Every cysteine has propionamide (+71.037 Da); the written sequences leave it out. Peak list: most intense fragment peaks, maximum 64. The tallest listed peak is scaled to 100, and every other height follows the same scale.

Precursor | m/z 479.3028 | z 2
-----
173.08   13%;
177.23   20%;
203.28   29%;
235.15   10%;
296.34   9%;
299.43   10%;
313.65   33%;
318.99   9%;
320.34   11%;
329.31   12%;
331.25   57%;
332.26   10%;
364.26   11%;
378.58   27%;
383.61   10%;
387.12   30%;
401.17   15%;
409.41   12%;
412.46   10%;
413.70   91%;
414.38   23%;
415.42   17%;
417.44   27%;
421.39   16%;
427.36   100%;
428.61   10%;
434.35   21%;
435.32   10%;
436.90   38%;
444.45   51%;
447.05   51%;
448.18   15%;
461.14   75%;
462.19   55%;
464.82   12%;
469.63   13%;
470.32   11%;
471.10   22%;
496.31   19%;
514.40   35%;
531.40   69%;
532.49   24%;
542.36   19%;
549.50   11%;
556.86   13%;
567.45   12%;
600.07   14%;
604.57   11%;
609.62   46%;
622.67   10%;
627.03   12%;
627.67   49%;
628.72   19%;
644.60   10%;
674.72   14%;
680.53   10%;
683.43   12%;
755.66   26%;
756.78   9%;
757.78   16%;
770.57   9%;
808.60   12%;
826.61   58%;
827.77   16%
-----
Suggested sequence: TVLLSIQAL
How sure: 0.95
Modifications: none
Elemental formula: C44H80N10O13
Precursor mass error: +0.4 ppm
Explained intensity: 32%
Bond coverage: 6 of 8
Precursor neutral mass: 956.591 Da
Residues the ladder does not order: T1-L3
Fragment ions: 203.28: y2, 331.25: y3, 444.45: y4, 531.40: y5, 644.60: y6, 427.36: b4, 514.40: b5, 826.61: b8, 296.34: b3-H2O, 409.41: b4-H2O, 808.60: b8-H2O, 470.32: precursor-H2O++, 532.49: y5 isotope, 827.77: b8 isotope

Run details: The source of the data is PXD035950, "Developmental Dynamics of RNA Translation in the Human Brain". The material is from Homo sapiens. Conditions of this sample: material: neurons. Enzymatic digestion was performed using trypsin. Mass spectrometer: LTQ Orbitrap Velos. Fragmentation method: CID. The fragment scans are low resolution (about ±0.5 m/z).